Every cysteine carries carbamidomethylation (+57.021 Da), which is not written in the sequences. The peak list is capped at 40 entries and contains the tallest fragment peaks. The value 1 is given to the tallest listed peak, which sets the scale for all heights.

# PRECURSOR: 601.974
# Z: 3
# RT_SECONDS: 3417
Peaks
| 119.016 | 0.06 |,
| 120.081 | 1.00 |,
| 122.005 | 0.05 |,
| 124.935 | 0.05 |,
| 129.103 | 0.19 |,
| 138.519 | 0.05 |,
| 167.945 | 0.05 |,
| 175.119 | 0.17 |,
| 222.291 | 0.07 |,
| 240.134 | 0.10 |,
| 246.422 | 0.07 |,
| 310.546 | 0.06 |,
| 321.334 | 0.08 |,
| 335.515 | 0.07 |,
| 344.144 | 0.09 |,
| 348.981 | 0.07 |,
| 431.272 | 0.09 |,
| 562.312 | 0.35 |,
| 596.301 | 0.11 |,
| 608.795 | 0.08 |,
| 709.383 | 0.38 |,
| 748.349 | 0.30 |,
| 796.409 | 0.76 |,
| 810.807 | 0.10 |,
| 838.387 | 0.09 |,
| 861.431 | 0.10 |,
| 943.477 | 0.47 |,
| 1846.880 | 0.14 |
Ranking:
#1 KEFLDDLFSFMQKR, near certain, 99%
Molecular formula: C83H126N20O23S
Theoretical neutral mass: 1802.9025 Da
Bond coverage: 7 of 13
Neutral mass: 1802.900 Da
Stretches of unproven order: K1-D6, Q12-K13
Annotation:
* 120.081 = immonium F
* 175.119 = y1
* 240.134 = b2-H2O
* 344.144 = internal LDD
* 431.272 = y3
* 562.312 = y4
* 596.301 = precursor-NH3³⁺
* 709.383 = y5
* 748.349 = b6
* 796.409 = y6
* 861.431 = b7
* 943.477 = y7

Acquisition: Sample from Homo sapiens. The proteins underwent trypsin digestion. For these spectra the fragmentation method was HCD.